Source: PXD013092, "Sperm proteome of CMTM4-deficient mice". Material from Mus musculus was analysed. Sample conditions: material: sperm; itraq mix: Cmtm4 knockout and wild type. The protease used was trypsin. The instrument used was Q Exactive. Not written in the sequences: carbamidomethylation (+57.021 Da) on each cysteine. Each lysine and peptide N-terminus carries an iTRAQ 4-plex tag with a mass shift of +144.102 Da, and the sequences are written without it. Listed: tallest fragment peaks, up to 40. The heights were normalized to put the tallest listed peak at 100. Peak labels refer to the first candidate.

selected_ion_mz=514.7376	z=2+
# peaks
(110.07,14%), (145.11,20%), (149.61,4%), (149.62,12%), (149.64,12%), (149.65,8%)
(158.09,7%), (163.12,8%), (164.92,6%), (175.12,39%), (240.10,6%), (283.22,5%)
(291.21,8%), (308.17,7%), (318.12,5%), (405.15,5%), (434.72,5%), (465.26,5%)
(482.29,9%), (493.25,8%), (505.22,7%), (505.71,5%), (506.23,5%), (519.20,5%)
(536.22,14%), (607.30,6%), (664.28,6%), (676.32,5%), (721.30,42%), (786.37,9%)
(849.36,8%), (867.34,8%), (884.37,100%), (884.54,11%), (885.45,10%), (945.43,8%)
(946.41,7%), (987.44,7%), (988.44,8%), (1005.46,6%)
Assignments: 175.12: y1, 536.22: y5, 664.28: y6, 721.30: y7, 308.17: b1, 493.25: b3, 607.30: b5, 158.09: y1-17, 318.12: y2-17, 405.15: y3-17, 519.20: y5-17, 676.32: b6-18, 465.26: a3, 506.23: prec-17^2+, 145.11: cleaved tag
Ranked matches: {"YGQGGSCR": "firm, 99%"}
Mods: only the fixed ones | Molecular formula: C38[13C]3H65N14[15N]O14S | Precursor mass error: -2.0 ppm | Explained intensity: 38% | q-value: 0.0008 | Source protein: Secernin-2 (Scrn2, Q8VCA8) | Protein positions: 142-149 | Species: Mus musculus | Measured neutral mass: 1027.461 Da | Order taken from the database: S6-C7